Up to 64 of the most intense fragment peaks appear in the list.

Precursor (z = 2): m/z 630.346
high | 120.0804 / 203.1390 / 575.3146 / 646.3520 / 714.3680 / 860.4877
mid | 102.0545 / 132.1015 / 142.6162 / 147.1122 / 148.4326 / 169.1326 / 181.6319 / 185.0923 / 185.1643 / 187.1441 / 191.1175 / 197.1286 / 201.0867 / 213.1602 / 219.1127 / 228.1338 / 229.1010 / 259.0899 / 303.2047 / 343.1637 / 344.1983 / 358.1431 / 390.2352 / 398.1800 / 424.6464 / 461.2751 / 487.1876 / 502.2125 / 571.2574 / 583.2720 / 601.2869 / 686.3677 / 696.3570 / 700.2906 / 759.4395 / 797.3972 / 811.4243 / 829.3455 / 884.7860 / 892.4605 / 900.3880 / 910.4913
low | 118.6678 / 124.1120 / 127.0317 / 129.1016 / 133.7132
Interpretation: VLGSEDLPVFAL
How sure: high
Also possible: none in contention
Molecular formula: C59H94N12O18; Monoisotopic mass: 1258.6809 Da; Share of listed intensity explained: 34%; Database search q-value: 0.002; Observed mass: 1258.677 Da
Fragment assignments:
- F immonium, 120.08
- y2, 203.14
- b7, 714.37
- b9, 910.49
- y1, 132.10
- a2, 185.16
- E immonium, 102.05
- b6, 601.29
- internal-PVF, 344.20
- b7-H2O, 696.36
- b8, 811.42
- b6-H2O, 583.27
- b2, 213.16

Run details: In terms of species, the sample is from Arabidopsis thaliana. The sample: genotype: DCS2 overexpression (YFP tag); treatment: immunoprecipitation bait DCS2 (YFP tag). The digest was prepared with trypsin. Measured on Orbitrap Fusion (HCD).